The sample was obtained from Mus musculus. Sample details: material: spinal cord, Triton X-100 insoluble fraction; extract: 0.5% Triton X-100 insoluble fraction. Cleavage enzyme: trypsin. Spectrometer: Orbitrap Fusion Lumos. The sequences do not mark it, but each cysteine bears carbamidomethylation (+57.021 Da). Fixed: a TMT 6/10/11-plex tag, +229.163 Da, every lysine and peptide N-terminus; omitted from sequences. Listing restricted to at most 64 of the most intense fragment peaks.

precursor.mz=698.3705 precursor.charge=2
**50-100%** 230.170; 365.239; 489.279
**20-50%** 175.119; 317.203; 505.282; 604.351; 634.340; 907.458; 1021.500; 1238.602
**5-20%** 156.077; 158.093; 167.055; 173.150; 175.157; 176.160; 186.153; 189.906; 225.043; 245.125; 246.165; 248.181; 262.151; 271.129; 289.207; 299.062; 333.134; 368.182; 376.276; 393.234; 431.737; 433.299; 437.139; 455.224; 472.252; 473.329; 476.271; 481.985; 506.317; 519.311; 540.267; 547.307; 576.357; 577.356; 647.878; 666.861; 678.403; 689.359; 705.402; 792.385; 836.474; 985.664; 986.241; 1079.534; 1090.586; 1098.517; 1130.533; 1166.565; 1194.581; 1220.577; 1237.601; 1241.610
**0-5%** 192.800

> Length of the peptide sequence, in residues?
11 residues.

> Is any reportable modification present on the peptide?
No reportable modification.

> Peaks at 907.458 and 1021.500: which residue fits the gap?
The two peaks differ by 114.042; this matches asparagine (N), residue mass 114.043.

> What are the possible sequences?
#1 STSVESSNLSR (99%)

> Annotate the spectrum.
230.170: tag ion; 489.279: y4; 175.119: y1; 907.458: b7; 1021.500: b8; 505.282: b3; 604.351: b4; 317.203: b1; 245.125: y2-NH3; 158.093: y1-NH3; 472.252: y4-NH3; 289.207: a1; 576.357: a4; 540.267: y10²⁺; 689.359: prec-H2O²⁺; 792.385: y7; 262.151: y2; 1079.534: y10

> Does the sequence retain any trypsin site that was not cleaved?
No missed cleavages.